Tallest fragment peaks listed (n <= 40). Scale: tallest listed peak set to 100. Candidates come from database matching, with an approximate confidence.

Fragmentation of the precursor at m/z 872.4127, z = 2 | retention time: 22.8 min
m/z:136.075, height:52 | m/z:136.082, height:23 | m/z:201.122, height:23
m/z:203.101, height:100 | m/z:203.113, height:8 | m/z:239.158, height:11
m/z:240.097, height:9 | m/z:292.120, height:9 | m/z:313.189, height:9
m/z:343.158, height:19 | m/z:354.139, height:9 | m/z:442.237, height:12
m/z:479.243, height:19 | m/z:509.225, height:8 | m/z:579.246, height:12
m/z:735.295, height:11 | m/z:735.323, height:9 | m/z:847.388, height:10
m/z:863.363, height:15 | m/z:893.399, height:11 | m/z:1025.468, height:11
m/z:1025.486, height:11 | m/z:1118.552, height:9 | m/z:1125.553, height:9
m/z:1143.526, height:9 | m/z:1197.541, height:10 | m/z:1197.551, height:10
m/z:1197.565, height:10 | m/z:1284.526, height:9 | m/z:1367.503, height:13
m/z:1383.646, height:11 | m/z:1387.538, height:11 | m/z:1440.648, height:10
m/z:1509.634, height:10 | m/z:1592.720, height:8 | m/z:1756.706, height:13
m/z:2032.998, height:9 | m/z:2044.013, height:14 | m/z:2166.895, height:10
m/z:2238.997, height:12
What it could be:
#1 VTFDYRGWGDSVGTPS: 0.99
Modified residues: none
Monoisotopic mass: 1742.7900 Da
Error: +11.9 ppm
Bond coverage: 8 of 15
Protein: Lysophosphatidylserine lipase ABHD12 (ABHD12, Q8N2K0)
Residues: 201-216
Organism: Homo sapiens
Stretches of unproven order: V1-T2, F3-Y5, R6-W8, G9-D10, P15-S16
Explained peaks: Imm-Y at 136.075; b2 at 201.122; y2 at 203.101; y4-H2O at 343.158; y5-H2O at 442.237; prec-H2O²⁺ at 863.363; b8 at 1025.486; y11 at 1118.552; b10 at 1197.541; b11 at 1284.526; b12 at 1383.646; b13 at 1440.648

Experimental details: The sample analysed here came from Homo sapiens. Conditions of this sample: run type: fraction series; strain: IHW09061; material: HLA-homozygous B lymphoblastoid cells; medium: RPMI with 15% fetal bovine serum and sodium pyruvate; extract: HLA-DQ-bound peptides (SPVL3 antibody affinity eluate); fraction: RP-HPLC fraction 22. Was there a digestion step? No, the peptides were measured without protease treatment. Tandem mass spectra were obtained on TripleTOF 5600.